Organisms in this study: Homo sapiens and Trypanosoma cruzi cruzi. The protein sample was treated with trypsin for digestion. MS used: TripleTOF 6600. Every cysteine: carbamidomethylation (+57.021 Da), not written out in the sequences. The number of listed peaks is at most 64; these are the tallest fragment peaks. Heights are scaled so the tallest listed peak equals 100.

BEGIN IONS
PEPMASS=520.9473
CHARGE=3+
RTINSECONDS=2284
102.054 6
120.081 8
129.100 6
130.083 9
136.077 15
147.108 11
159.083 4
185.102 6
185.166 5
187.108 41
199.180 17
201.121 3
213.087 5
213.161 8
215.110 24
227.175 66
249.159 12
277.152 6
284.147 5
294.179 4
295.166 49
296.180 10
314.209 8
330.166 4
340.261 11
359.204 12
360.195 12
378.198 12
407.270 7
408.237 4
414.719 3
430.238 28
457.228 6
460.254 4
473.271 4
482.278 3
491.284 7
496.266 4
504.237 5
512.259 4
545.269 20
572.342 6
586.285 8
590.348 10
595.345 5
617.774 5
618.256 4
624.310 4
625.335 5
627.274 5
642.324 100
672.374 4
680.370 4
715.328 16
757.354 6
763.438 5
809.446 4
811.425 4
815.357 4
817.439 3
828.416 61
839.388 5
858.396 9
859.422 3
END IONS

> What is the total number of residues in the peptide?
The peptide is 14 residues long.

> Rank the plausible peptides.
#1 LYTLVLTDPDAPSR (99%)

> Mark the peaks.
ion	m/z
imm. Y	136.08
a_2+	249.16
b_2+	277.15
internal TLV	314.21
internal LTD	330.17
y_3+	359.20
b_3-H2O+	360.20
b_3+	378.20
y_4+	430.24
b_4-H2O+	473.27
b_4+	491.28
y_5+	545.27
b_5-H2O+	572.34
b_5+	590.35
y_6-H2O+	624.31
y_6+	642.32
y_7+	757.35
y_8+	858.40

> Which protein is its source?
Phosphatidylethanolamine-binding protein 1 (PEBP1, P30086, Homo sapiens), residues 63 to 76.

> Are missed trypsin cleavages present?
None.

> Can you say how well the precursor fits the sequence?
Computed m/z 520.9471, giving +0.4 ppm error.

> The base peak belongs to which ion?
m/z 642.324 corresponds to y_6+, i.e. the last 6 residues (PDAPSR), charge 1+.